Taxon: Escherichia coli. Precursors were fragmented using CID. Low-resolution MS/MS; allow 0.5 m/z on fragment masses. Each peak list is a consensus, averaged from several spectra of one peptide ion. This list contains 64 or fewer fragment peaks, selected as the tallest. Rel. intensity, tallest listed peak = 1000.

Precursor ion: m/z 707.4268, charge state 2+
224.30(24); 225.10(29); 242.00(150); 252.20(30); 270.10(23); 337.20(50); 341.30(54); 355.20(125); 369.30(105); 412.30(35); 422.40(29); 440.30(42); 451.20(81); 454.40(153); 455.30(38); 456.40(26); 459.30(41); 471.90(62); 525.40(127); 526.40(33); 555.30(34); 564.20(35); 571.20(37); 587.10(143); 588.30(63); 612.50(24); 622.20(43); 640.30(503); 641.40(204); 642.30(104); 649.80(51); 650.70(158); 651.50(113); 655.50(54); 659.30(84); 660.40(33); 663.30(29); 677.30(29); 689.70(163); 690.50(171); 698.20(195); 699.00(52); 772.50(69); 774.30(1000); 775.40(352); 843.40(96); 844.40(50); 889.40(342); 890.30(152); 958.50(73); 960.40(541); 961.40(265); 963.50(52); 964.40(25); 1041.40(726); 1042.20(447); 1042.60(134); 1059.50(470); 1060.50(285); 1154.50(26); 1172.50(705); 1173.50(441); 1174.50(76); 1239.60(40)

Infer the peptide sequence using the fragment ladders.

The 2+ precursor ion, m/z 707.4268, has neutral mass 1412.839 Da.

y series read C-terminus first; origin at water plus a proton (19.018):
y? 451.20: +432.18 = an open gap
y? 564.20: +113.00 = L/I
y? 677.30: +113.10 = L/I
y? 774.30: +97.00 = P
y? 889.40: +115.10 = D
y? 960.40: +71.00 = A
y? 1059.50: +99.10 = V
y? 1172.50: +113.00 = L/I
Last y ion to MH+: 241.35 = a gap (could be K/Q + L/I, in either order)

With a proton (1.007) as the starting point, the b ladder from the N-terminus reads:
b2 242.00: +240.99 = a gap (could be K/Q + L/I, in either order)
b3 355.20: +113.20 = L/I
b4 454.40: +99.20 = V
b5 525.40: +71.00 = A
b6 640.30: +114.90 = D
b? 963.50: +323.20 = a gap (could be H + W, in either order)
b? 1239.60: +276.10 = a gap (could be E + F, or E + M(+15.99), or L/I + Y, in either order)
From the last b ion up to MH+ less water: 156.24 = R

So far the sequence reads <240.99>LVADPLL<276.10>R, with masses in place of the unread parts. Each L may be isoleucine.

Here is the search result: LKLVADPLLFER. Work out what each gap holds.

240.99 Da is LK, whose residues add up to 241.179.
276.10 Da is FE, whose residues add up to 276.111.
Total: 1412.839 Da calculated, 1412.839 Da from the precursor.

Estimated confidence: secure
Peak identities:
y3 451.20
y4 564.20
y5 677.30
y6 774.30
y7 889.40
y8 960.40
y9 1059.50
y10 1172.50
y10^2 587.10
y11^2 650.70
b2 242.00
b3 355.20
b4 454.40
b5 525.40
b6 640.30
b7^2 369.30
b9 963.50
b11 1239.60
y5-18 659.30
y10-18 1154.50
b2-17 225.10
b3-18 337.20
p-18^2 698.20
b4 13C 455.30
b5 13C 526.40
b6 13C 641.40
y5-18 13C 660.40
y6 13C 775.40
y7 13C 890.30
y8 13C 961.40
b9 13C 964.40
y9 13C 1060.50
y10 13C 1173.50